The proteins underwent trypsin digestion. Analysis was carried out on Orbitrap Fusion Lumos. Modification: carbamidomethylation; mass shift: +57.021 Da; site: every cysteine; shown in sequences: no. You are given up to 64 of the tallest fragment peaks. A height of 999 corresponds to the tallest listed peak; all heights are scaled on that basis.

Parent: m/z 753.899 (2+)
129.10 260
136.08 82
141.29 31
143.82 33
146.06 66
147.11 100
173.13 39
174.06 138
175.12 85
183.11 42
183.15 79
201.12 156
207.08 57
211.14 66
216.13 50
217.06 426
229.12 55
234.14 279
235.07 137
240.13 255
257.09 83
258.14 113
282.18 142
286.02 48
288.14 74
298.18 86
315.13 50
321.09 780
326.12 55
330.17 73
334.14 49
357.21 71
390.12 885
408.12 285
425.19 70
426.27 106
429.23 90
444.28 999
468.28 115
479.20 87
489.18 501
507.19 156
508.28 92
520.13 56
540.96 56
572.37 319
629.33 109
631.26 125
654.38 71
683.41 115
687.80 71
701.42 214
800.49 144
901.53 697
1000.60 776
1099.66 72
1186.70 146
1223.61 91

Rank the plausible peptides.
(+42.01)-MM(+15.99)SVVTVEKPISK, 95%

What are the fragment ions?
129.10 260 n/a
136.08 82 n/a
141.29 31 n/a
143.82 33 n/a
146.06 66 a1+
147.11 100 y1+
173.13 39 int(VT-CO)
174.06 138 b1+
175.12 85 n/a
183.11 42 int(VT-H2O)
183.15 79 int(PI-CO)
201.12 156 int(VT)
207.08 57 int(M(+15.99)S-CO)
211.14 66 int(PI)
216.13 50 y2-H2O+
217.06 426 int(M(+15.99)S-H2O)
229.12 55 n/a
234.14 279 y2+
235.07 137 int(M(+15.99)S)
240.13 255 int(EK-H2O)
257.09 83 b2-CH4SO+
258.14 113 int(EK)
282.18 142 n/a
286.02 48 n/a
288.14 74 n/a
298.18 86 int(PIS)
315.13 50 n/a
321.09 780 b2+
326.12 55 n/a
330.17 73 n/a
334.14 49 int(M(+15.99)SV)
357.21 71 int(VEK)
390.12 885 b3-H2O+
408.12 285 b3+
425.19 70 n/a
426.27 106 y4-H2O+
429.23 90 int(VTVE)
444.28 999 y4+
468.28 115 int(EKPI)
479.20 87 a4+
489.18 501 b4-H2O+
507.19 156 b4+
508.28 92 n/a
520.13 56 n/a
540.96 56 n/a
572.37 319 y5+
629.33 109 n/a
631.26 125 n/a
654.38 71 n/a
683.41 115 y6-H2O+
687.80 71 n/a
701.42 214 y6+
800.49 144 y7+
901.53 697 y8+
1000.60 776 y9+
1099.66 72 n/a
1186.70 146 y11+
1223.61 91 n/a

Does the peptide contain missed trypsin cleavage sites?
None were missed.

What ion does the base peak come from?
m/z 444.28 represents y4+, namely the last 4 residues (PISK), charge 1+.